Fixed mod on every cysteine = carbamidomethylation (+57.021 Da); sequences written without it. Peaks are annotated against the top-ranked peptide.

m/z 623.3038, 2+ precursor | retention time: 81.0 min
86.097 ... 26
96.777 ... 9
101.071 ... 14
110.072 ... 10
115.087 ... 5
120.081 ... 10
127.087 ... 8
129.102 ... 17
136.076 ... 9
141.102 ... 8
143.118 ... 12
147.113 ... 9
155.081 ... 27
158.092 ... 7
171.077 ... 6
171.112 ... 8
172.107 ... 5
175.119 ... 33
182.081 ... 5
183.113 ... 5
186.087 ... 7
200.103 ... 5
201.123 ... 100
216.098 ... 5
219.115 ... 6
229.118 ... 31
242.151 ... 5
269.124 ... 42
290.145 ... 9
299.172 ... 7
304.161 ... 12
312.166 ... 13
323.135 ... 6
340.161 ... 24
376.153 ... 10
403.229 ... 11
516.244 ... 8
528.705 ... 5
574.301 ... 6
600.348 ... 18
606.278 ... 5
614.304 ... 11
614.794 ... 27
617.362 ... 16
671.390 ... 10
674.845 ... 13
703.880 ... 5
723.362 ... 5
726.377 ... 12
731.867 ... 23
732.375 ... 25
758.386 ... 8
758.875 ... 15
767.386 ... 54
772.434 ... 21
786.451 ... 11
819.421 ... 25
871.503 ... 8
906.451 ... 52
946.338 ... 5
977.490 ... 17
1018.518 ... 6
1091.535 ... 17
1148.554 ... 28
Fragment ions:
L/I immonium: 86.097
a2: 127.087
b2: 155.081
y1-NH3: 158.092
y1: 175.119
internal-NA: 186.087
internal-VE-CO: 201.123
internal-VE: 229.118
b3: 269.124
y2: 304.161
a4: 312.166
b4-NH3: 323.135
b4: 340.161
y3: 403.229
parent-H2O++: 614.304
parent-NH3++: 614.794
y5: 617.362
y7: 819.421
y8: 906.451
y9: 977.490
y10: 1091.535
y11: 1148.554
Proposed sequence: PGNASSDTIVER (prob. 0.90)
Modifications: none
Calculated mass: 1244.5997 Da
Backbone bonds with an ion: 9 of 11
Precursor neutral mass: 1244.593 Da

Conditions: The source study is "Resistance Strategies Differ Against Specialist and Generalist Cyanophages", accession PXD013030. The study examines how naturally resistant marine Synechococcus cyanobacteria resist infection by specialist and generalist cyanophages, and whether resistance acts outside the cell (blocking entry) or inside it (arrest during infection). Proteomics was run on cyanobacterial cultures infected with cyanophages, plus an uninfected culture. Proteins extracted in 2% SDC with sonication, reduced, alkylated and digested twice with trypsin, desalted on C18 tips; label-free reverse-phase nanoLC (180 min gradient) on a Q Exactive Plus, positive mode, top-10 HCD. Proteolysis: trypsin. Fragmentation | HCD.